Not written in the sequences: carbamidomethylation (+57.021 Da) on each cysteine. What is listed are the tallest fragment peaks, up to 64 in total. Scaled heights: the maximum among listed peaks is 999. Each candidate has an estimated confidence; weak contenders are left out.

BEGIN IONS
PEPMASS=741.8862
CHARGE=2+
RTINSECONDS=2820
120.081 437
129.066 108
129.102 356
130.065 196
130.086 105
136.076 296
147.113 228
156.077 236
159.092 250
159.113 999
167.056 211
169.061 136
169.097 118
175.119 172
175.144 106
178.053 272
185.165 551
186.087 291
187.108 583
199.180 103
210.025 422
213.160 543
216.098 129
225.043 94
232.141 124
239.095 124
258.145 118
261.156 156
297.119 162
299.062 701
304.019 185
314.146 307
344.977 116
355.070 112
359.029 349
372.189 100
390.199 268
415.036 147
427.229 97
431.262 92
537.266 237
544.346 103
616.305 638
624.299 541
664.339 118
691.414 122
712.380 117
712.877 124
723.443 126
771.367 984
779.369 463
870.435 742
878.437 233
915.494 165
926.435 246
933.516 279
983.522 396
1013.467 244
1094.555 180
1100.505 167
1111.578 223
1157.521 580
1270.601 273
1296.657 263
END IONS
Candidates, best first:
1. VLIGSSFYPSAEGR [99%]
PTMs: none; Calculated mass: 1481.7514 Da; Mass error: +4.3 ppm; Bond coverage: 9 of 13; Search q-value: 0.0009; Protein: Inactive protein-arginine deiminase type-6 (PADI6, Q6TGC4); Residues: 437-450
Assignments:
immonium F: 120.081
immonium Y: 136.076
y_1: 175.119
a_2: 185.165
b_2: 213.160
y_2: 232.141
int(IGS): 258.145
y_6: 616.305
y_7: 779.369
y_8: 926.435
y_9: 1013.467
y_10: 1100.505
y_11: 1157.521
y_12: 1270.601

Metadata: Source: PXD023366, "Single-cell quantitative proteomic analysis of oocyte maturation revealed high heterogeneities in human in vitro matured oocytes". Source organism: Homo sapiens. Single oocytes lysed in RapiGest, reduced with DTT, alkylated with iodoacetamide, digested with trypsin, desalted on StageTips; label-free LC-MS/MS on a Q Exactive HF. Conditions of this sample: material: oocyte (single cell); time: metaphase II; treatment: in vitro maturation. Digestion: trypsin. Instrument: Q Exactive HF (fragmentation by HCD).